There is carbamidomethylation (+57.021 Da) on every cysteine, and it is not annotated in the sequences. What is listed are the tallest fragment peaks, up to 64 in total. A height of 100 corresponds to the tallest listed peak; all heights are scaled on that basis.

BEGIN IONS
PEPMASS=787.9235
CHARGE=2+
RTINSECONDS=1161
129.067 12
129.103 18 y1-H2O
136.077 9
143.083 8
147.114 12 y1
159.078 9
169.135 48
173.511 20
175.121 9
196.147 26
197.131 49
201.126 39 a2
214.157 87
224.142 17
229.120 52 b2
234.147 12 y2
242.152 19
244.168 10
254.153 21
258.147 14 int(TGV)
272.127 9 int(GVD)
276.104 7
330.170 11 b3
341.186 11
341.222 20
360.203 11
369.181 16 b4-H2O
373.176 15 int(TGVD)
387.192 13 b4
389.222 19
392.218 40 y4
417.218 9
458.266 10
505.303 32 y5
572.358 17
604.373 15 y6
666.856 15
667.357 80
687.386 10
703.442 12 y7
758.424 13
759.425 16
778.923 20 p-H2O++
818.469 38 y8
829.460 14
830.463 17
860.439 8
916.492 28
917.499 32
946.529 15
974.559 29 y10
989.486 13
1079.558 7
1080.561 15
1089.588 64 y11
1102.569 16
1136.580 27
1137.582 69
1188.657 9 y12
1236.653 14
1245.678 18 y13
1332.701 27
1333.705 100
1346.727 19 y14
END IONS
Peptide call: VETGVDGVDVVIGTSK
Confidence: high, 99%
Mods: none; Backbone bonds with an ion: 12 of 15; Residues the ladder does not order: V1-E2, G7-V8, G13-T14

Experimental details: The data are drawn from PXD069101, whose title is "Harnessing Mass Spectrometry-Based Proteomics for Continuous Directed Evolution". The sample is from Saccharomyces cerevisiae. Recorded for this sample: method: nano C18 LC, Orbitrap Fusion DDA, label-free. Enzyme: trypsin. Fragmentation | HCD.